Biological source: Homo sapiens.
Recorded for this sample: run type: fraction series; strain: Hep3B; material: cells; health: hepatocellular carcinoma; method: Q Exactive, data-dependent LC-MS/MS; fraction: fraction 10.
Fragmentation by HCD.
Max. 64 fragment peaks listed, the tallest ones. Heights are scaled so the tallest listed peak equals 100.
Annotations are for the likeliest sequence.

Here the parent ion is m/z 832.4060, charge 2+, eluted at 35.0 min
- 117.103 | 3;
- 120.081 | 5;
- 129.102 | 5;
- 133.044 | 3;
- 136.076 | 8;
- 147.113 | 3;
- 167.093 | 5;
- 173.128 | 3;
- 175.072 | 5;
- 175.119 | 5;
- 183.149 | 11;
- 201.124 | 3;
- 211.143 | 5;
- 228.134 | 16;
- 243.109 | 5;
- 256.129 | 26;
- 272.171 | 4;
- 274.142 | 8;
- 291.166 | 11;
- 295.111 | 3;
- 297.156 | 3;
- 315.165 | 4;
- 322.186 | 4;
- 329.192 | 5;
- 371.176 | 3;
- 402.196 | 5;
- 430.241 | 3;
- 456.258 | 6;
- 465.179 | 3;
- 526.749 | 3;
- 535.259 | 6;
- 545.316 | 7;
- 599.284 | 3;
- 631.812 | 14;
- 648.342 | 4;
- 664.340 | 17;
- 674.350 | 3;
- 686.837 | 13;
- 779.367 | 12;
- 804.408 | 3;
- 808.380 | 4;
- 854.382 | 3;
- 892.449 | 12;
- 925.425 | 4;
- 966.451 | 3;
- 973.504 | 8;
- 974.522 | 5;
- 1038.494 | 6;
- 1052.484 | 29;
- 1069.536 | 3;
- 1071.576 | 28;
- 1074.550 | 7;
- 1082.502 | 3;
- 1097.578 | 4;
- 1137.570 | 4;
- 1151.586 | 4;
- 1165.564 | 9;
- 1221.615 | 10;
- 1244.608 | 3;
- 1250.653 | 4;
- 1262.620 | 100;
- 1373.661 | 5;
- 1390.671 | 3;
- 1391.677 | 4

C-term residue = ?
Arginine, symbol R.

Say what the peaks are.
175.119 y1 +R; 272.171 y2 +P; 329.192 y3 +G; 430.241 y4 +T; 664.340 y6 +SF; 779.367 y7 +D; 892.449 y8 +L; 1052.484 y9 +C[+57.0215]; 526.749 y9^2+; 1165.564 y10 +I; 1262.620 y11 +P; 631.812 y11^2+; 1390.671 y12 +Q; 175.072 b2 +SS; 274.142 b3 +V; 402.196 b4 +Q; 1244.608 y11-H2O; 1373.661 y12-NH3; 686.837 y12-H2O^2+; 256.129 b3-H2O; 183.149 int(PI-CO); 211.143 int(PI); 228.134 int(VQ); 297.156 int(SVQ-H2O); 315.165 int(SVQ); 371.176 int(PIC[+57.0215]); 599.284 int(PIC[+57.0215]LD); 120.081 imm. F; 133.044 imm. C(cam); 1391.677 y12 13C

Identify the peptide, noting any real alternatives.
1. SSVQPIC[+57.0215]LDSFTGPR - 99%

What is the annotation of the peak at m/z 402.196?
m/z 402.196 is assigned as b4, that is, the first 4 residues (SSVQ), charge 1+.